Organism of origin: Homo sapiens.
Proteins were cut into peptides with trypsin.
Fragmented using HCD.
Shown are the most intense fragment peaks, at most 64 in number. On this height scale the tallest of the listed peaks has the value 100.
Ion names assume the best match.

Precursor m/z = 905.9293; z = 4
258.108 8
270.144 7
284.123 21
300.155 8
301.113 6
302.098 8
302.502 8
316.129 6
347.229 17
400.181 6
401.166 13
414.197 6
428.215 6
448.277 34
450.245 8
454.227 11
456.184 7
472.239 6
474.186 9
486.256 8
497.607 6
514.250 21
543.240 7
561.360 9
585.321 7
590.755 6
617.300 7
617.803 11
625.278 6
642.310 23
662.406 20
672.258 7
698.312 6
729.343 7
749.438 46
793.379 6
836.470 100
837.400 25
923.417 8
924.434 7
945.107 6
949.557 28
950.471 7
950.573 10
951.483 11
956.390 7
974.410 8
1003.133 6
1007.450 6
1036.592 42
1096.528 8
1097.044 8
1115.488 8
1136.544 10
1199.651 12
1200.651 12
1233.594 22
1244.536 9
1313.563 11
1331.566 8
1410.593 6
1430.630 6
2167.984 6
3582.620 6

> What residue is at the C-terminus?
Lysine (K).

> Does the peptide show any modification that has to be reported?
Yes; deamidation on N3.

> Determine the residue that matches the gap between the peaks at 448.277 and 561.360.
The separation is 113.083, consistent with leucine or isoleucine (L/I) at residue mass 113.084.

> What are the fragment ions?
y3 +LSK (347.229), y4 +T (448.277), y5 +L (561.360), y6 +T (662.406), y7 +S (749.438), y8 +S (836.470), y9 +L (949.557), y10 +S (1036.592), y11 +Y (1199.651), b4 (401.166), b5 +L (514.250), b6 +Q (642.310), b7 +S (729.343), b11 (1115.488), b12 +E (1244.536), b13 +S (1331.566), b14 +V (1430.630), b6-NH3 (625.278), b13-H2O (1313.563), a5 (486.256), int QE (258.108), int N[Deamidated]AL (300.155), int DN[Deamidated]A (302.098), int N[Deamidated]ALQ (428.215), int TEQD (474.186), y11 M+1 (1200.651)

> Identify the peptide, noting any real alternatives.
VDN[Deamidated]ALQSGNSQESVTEQDSKDSTYSLSSTLTLSK
Probability correct: 95%

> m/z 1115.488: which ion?
The identity of the m/z 1115.488 peak is b11: the first 11 residues (VDNALQSGNSQ), charge 1+.